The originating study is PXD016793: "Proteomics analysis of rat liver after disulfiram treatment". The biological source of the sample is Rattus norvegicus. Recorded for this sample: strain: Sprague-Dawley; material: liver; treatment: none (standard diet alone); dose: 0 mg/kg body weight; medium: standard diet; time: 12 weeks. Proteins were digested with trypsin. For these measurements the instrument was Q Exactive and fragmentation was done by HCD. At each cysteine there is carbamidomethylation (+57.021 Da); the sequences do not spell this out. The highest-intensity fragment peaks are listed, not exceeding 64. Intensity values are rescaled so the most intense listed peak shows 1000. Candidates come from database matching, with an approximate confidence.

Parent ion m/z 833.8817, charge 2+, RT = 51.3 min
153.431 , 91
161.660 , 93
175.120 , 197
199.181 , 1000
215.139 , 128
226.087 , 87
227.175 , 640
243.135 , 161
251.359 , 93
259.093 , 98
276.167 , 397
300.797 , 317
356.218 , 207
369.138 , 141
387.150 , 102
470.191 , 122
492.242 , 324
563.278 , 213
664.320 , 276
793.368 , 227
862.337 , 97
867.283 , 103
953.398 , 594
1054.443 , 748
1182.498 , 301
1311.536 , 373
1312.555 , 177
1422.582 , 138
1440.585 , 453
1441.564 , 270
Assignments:
mz,ion
175.12,y1
276.17,y2
492.24,y4
563.28,y5
664.32,y6
793.37,y7
953.40,y8
1054.44,y9
1182.50,y10
1311.54,y11
1440.59,y12
227.18,b2
356.22,b3
1422.58,y12-H2O
199.18,a2
215.14,internal LE-CO
243.14,internal LE
259.09,internal EE
369.14,internal EEQ-H2O
387.15,internal EEQ
Proposed peptide: LLEEQTCETASETR - secure
Chemical formula: C66H111N19O29S
Error: -1.6 ppm
Share of listed intensity explained: 82%
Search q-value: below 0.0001
Source protein: A-kinase anchor protein 8 (Akap8, Q63014)
Location: 620-633
Organism: Rattus norvegicus